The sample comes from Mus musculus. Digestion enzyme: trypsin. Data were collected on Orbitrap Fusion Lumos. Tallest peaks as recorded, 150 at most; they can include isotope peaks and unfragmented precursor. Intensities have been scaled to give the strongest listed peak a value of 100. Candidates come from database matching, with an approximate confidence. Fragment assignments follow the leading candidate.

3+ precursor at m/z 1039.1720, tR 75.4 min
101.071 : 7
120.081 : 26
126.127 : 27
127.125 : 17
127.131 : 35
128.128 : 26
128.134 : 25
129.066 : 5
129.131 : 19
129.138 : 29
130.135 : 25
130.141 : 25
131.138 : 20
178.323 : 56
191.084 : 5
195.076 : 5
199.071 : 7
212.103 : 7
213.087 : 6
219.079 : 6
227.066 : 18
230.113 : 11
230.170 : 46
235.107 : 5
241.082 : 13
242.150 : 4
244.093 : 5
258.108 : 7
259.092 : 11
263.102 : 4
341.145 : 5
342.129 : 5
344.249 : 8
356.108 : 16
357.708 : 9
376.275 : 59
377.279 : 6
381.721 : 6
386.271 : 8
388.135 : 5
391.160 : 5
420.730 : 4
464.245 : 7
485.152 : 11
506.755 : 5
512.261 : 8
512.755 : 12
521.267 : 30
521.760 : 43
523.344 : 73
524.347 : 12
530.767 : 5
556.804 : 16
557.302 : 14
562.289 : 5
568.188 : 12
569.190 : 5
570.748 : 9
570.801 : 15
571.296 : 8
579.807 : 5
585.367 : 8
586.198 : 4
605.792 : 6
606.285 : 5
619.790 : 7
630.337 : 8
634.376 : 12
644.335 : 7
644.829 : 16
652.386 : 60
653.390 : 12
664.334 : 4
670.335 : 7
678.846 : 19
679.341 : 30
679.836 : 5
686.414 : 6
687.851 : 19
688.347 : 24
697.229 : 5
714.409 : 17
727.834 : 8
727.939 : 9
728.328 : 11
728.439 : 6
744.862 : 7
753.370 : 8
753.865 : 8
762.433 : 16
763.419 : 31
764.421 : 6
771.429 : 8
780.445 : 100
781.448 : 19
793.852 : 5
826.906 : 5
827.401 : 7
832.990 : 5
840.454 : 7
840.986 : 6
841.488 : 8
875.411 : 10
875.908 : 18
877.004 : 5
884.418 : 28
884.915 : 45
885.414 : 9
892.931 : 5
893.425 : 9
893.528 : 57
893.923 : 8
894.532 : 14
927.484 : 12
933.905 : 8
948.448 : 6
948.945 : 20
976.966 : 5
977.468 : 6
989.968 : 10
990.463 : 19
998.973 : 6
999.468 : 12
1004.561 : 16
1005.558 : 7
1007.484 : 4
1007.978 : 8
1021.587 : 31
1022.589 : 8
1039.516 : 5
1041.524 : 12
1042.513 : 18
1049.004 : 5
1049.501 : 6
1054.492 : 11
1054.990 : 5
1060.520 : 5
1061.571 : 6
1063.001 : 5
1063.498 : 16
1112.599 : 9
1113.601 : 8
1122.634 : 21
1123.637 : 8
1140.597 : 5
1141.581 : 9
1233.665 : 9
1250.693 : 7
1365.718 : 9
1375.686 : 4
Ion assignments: 101.071 (immonium Q); 120.081 (immonium F); 126.127 (tag reporter); 127.125 (tag reporter); 127.131 (tag reporter); 128.128 (tag reporter); 128.134 (tag reporter); 129.066 (int. AG); 129.131 (tag reporter); 129.138 (tag reporter); 130.135 (tag reporter); 130.141 (tag reporter); 131.138 (tag reporter); 191.084 (int. SM-CO); 212.103 (int. QT-H2O); 219.079 (int. SM); 230.113 (int. QT); 230.170 (cleaved tag); 235.107 (int. FS); 242.150 (int. QI); 244.093 (int. DQ); 258.108 (int. QE); 263.102 (int. FD); 357.708 (b5 2+); 376.275 (y1); 377.279 (y1 iso1); 381.721 (y4-H2O 2+); 386.271 (b1); 391.160 (int. FDQ); 420.730 (b7-H2O 2+); 464.245 (b8-H3PO4 2+); 521.267 (b9-H3PO4 2+); 523.344 (y2); 524.347 (y2 iso1); 570.801 (b10-H3PO4 2+); 585.367 (b4); 619.790 (b10 2+); 634.376 (y3-H2O); 644.335 (b11-H3PO4 2+); 652.386 (y3); 653.390 (y3 iso1); 686.414 (a5); 687.851 (b12-H3PO4 2+); 688.347 (b12-H3PO4 2+ iso1); 714.409 (b5); 727.834 (b12-H2O 2+); 728.328 (b12-NH3 2+); 753.370 (b13-H3PO4 2+); 753.865 (b13-H3PO4 2+ iso1); 762.433 (y4-H2O); 763.419 (y4-NH3); 764.421 (y4-NH3 iso1); 771.429 (b6); 780.445 (y4); 781.448 (y4 iso1); 793.852 (b13-NH3 2+); 826.906 (b14-H3PO4 2+); 827.401 (b14-H3PO4 2+ iso1); 840.454 (b7-H2O); 884.418 (b15-H3PO4 2+); 884.915 (b15-H3PO4 2+ iso1); 885.414 (b15-H3PO4 2+ iso2); 893.528 (y5); 894.532 (y5 iso1); 927.484 (b8-H3PO4); 948.448 (b16-H3PO4 2+); 998.973 (b17-H3PO4 2+); 999.468 (b17-H3PO4 2+ iso1); 1004.561 (y6-NH3); 1005.558 (y6-NH3 iso1); 1021.587 (y6); 1022.589 (y6 iso1); 1041.524 (b9-H3PO4); 1063.001 (b18-H3PO4 2+); 1122.634 (y7); 1123.637 (y7 iso1); 1140.597 (b10-H3PO4); 1233.665 (y8-NH3); 1250.693 (y8); 1365.718 (y9)
Suggested sequence: (+229.16)-RAGAEGSS(+79.97)NVFSMFDQTQIQEFK(+229.16) (0.65); else (+229.16)-RAGAEGS(+79.97)SNVFSMFDQTQIQEFK(+229.16) (0.35)
Positional isomers that this scan does not fully resolve.
Taxon: Mus musculus
Observed mass: 3114.494 Da